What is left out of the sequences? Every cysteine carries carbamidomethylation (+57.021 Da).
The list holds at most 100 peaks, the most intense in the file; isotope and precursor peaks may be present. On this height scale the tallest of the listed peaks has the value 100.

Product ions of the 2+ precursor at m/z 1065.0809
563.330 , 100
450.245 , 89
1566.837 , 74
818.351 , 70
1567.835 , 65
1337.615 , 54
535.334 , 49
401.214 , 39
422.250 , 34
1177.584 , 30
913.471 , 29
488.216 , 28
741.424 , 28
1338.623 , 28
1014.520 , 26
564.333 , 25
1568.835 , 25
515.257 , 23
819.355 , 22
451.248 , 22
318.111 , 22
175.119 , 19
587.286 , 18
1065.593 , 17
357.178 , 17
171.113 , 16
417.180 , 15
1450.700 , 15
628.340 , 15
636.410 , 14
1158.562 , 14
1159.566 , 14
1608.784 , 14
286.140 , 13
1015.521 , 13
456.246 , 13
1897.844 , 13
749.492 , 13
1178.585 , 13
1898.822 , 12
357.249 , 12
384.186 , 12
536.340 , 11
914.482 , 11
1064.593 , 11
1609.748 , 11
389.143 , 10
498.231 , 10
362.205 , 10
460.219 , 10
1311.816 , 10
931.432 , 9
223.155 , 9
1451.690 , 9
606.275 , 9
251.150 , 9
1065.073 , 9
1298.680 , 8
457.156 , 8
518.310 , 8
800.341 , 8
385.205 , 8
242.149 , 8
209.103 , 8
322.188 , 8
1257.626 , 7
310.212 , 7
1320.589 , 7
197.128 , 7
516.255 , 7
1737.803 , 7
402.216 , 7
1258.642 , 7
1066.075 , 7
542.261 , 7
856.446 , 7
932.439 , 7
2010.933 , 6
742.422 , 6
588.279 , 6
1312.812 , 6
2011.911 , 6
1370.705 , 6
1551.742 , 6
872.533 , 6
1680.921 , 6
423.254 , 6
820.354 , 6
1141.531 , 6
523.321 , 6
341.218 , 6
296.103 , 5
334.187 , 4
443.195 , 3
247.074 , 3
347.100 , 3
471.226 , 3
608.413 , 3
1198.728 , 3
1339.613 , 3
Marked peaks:
362.205,y(3) +SQK
606.275,y(5) +ED
818.351,y(7) +PD
931.432,y(8) +I
1158.562,y(11) +GGI
1257.626,y(12) +V
1370.705,y(13) +I
1566.837,y(15) +PV
242.149,b(3) +AGL
450.245,b(5) +AH
563.330,b(6) +I
872.533,b(9) +PVI
1198.728,b(13)
1311.816,b(14) +I
800.341,y(7)-H2O
1141.531,y(11)-NH3
422.250,a(5)
535.334,a(6)
310.212,IPV internal
322.188,LAH internal
341.218,GGII internal
457.156,PDED internal
523.321,PVIVGG internal
423.254,a(5) isotope
451.248,b(5) isotope
536.340,a(6) isotope
564.333,b(6) isotope
819.355,y(7) isotope
820.354,y(7) 2nd isotope
932.439,y(8) isotope
1159.566,y(11) isotope
1312.812,b(14) isotope
1567.835,y(15) isotope
1568.835,y(15) 2nd isotope
Best match: AGLAHIPVIVGGIIPDEDSQK (confidence 0.99)
Mods: none; Precursor mass error: -2.6 ppm; Backbone bonds with an ion: 10 of 20; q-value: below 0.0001; Measured neutral mass: 2128.147 Da; Residues whose order the peaks leave open: A1-L3, A4-H5, P7-V8, G11-I13, P15-D16, E17-D18, S19-K21
Further peaks fit a co-eluting peptide: VAMDAVVEQNKICEGTICYTGDILNPER, charge 3, m/z 1065.84; its peaks: b(2) 171.113, y(1) 175.119, y(3) 401.214, b(4) 417.180, b(5) 488.216, y(4) 515.257, b(6) 587.286, y(5) 628.340, y(6) 741.424, y(7) 856.446, y(8) 913.471, y(9) 1014.520, y(10) 1177.584, b(12) 1298.680, y(11) 1337.615, y(12) 1450.700, y(13) 1551.742, y(15) 1737.803, y(16) 1897.844, y(17) 2010.933

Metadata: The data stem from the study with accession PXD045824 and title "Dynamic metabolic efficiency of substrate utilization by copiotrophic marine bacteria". Species listed for the study: Alteromonas macleodii and Ruegeria pomeroyi DSS-3. Experimental condition: strain: DSS-3; material: cells; medium: acetate. Proteins were digested with trypsin. The spectra were recorded on Orbitrap Fusion.